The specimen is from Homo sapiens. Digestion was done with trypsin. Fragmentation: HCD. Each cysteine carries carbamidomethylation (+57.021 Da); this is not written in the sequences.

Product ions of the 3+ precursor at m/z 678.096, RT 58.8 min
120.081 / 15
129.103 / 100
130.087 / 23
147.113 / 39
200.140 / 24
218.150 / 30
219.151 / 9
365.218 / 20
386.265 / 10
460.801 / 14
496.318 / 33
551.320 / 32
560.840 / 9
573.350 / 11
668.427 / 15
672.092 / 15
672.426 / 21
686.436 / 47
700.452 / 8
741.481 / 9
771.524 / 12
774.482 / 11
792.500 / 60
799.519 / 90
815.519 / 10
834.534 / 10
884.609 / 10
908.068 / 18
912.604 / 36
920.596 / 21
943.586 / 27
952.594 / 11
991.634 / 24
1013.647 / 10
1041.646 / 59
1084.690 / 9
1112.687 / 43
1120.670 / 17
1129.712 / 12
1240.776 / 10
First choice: VFRGLLLLEAKLKSVFAK - 99%
Mods: none
Molecular formula: C98H166N24O22
Calculated monoisotopic mass: 2031.2609 Da
Share of listed intensity explained: 96%
Backbone bonds with an ion: 12 of 17
Protein match: GrpE protein homolog 2, mitochondrial (GRPEL2, Q8TAA5)
Protein positions: 143-160
Species: Homo sapiens
Order not shown by the fragments: V1-R3, G4-L5, L12-K13, S14-V15
Fragment matches: 129.103 -> y1-H2O+, 799.519 -> b7+, 792.500 -> y7+, 1041.646 -> b9+, 686.436 -> b6+, 1112.687 -> b10+, 147.113 -> y1+, 912.604 -> b8+, 496.318 -> y9++, 551.320 -> y5+, 218.150 -> y2+, 943.586 -> b17++, 200.140 -> y2-H2O+, 991.634 -> y9+, 130.087 -> y1-NH3+, 920.596 -> y8+, 672.426 -> precursor-NH3+++, 365.218 -> y3+, 908.068 -> b16++, 1120.670 -> y10+, 120.081 -> immonium F, 668.427 -> b6-H2O+, 672.092 -> precursor-H2O+++, 460.801 -> y8++, 771.524 -> a7+, 573.350 -> b5+, 774.482 -> y7-H2O+, 884.609 -> a8+, 1013.647 -> a9+, 815.519 -> y15++, 1240.776 -> b11+, 834.534 -> b15++, 741.481 -> b13++, 219.151 -> a2+, 1084.690 -> a10+, 560.840 -> y10++